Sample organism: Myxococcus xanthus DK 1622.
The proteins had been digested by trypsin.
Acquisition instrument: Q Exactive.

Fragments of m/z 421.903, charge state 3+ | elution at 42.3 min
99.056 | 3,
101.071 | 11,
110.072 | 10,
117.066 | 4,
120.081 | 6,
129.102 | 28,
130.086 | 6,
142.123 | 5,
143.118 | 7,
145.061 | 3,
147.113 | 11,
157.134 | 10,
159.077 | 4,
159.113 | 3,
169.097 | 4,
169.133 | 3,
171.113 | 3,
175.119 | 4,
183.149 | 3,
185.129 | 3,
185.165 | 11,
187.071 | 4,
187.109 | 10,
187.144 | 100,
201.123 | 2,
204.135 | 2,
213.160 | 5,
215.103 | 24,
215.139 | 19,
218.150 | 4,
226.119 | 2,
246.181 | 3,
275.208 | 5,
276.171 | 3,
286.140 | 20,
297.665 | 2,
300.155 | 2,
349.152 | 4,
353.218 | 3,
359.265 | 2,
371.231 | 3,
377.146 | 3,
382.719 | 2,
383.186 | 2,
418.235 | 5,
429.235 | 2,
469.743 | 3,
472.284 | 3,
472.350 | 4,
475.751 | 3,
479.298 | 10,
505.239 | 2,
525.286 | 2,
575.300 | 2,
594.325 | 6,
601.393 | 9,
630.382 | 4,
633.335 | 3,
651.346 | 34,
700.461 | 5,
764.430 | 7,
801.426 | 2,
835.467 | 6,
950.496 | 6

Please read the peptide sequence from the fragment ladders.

Charge 3+ and m/z 421.903 put the neutral mass of the precursor at 1262.687 Da.

With water plus a proton (19.018) as the starting point, the y ladder from the C-terminus reads:
y1 147.113: +128.095 = K
y2 275.208: +128.095 = K
y4 479.298: +204.090 = a mass that would fit F + G
y5 594.325: +115.027 = D
y6 651.346: +57.021 = G
y7 764.430: +113.084 = L/I
y8 835.467: +71.037 = A
y9 950.496: +115.029 = D
Mass difference, last y ion to MH+: 313.20 = a gap of unknown composition

The b series is read from the N-terminus and starts from a proton (1.007):
b2 215.139: +214.132 = a mass that would fit L/I + T
b4 429.235: +214.096 = a mass that would fit D + V

From b 215.139, y 950.496 and the neutral mass: 99.07 = V

Together the steps give <214.132>VDALGD<204.090>KK, with each open stretch written as its mass. Each L may be isoleucine.

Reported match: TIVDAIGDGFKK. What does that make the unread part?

The gap of 214.132 is TI, calculated 214.132.
The gap of 204.090 is GF, calculated 204.090.
The peptide's calculated mass is 1262.687 Da.

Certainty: 0.99
Ions assigned: 147.113 = y1 +K, 275.208 = y2 +K, 479.298 = y4 +GF, 594.325 = y5 +D, 297.665 = y5++, 651.346 = y6 +G, 764.430 = y7 +I, 382.719 = y7++, 835.467 = y8 +A, 418.235 = y8++, 950.496 = y9 +D, 475.751 = y9++, 525.286 = y10++ +V, 215.139 = b2 +TI, 429.235 = b4 +VD, 129.102 = y1-H2O, 130.086 = y1-NH3, 633.335 = y6-H2O, 187.144 = a2, 143.118 = internal-IG-CO, 157.134 = internal-AI-CO, 159.077 = internal-DA-CO, 171.113 = internal-IG, 185.129 = internal-AI, 185.165 = internal-IV-CO, 187.071 = internal-DA, 187.109 = internal-VD-CO, 213.160 = internal-IV, 215.103 = internal-VD, 276.171 = internal-FK, 286.140 = internal-VDA, 300.155 = internal-DAI, 377.146 = internal-GDGF, 120.081 = immonium F
Further peaks fit a co-eluting peptide: GSVELLVK [z=2] - 145.061 = b2, 246.181 = y2, 359.265 = y3, 472.350 = y4, 601.393 = y5, 700.461 = y6